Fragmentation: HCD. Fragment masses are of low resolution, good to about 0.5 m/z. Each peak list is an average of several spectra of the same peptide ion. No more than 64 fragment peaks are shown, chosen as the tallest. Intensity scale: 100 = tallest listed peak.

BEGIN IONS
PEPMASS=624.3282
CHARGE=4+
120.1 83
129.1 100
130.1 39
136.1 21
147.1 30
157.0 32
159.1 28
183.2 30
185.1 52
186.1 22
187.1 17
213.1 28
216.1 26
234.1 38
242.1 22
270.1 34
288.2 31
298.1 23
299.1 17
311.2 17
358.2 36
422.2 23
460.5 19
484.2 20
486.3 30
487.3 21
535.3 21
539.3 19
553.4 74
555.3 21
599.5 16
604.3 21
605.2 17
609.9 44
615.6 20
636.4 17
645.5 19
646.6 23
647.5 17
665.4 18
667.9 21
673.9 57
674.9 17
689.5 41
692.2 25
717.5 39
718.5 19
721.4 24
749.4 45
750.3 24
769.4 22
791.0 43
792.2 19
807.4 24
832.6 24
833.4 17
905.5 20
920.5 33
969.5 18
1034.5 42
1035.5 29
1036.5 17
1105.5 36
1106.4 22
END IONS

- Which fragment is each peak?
  imm(F) 120.1
y1-H2O+ 129.1
y1+ 147.1
imm(W) 159.1
y2-H2O+ 216.1
y2+ 234.1
a2+ 288.2
b2-H2O+ 298.1
y4+ 484.2
b4-H2O+ 539.3
y10++ 553.4
y5+ 555.3
y11++ 609.9
b5-H2O+ or y12-H2O++ 636.4
y12++ 645.5
y13++ 673.9
y19+++ 689.5
y6+ 692.2
y14++ 717.5
b6-H2O+ 749.4
b6-H2O+ isotope 750.3
y15++ 791.0
y7+ 807.4
y8+ 920.5
y18++ 969.5
y10+ 1105.5
y10+ isotope 1106.4

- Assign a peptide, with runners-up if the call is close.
  - EWLKPIM(ox)FSGAIGQIDHAHISK - secure

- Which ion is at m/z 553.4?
  It is y10++ at m/z 553.4: the last 10 residues (GQIDHAHISK), charge 2+.

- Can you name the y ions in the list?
  y1, y2, y4, y5, y6, y7, y8, y10, y11, y12, y13, y14, y15, y18 and y19.